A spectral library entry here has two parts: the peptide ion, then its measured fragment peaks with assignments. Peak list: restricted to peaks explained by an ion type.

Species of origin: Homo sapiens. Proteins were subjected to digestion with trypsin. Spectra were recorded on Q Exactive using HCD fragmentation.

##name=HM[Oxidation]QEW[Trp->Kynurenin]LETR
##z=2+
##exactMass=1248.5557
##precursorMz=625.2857
Ion m/z	rel. int.	ion
102.06	50	imm E
110.07	999	imm H
175.12	273	y1
221.10	242	b2-CH4SO
276.17	242	y2
285.10	116	b2
387.20	50	y3-H2O
405.21	50	y3
518.29	37	y4
556.75	43	y8^2+
593.28	849	precursor-CH4SO^2+
691.34	39	y5-NH3
708.36	149	y5
837.41	225	y6
910.40	46	b7-CH4SO
947.45	53	y7-H2O
948.44	46	y7-NH3
965.47	593	y7
1048.50	524	y8-CH4SO
1112.50	178	y8
Posterior probability: 90%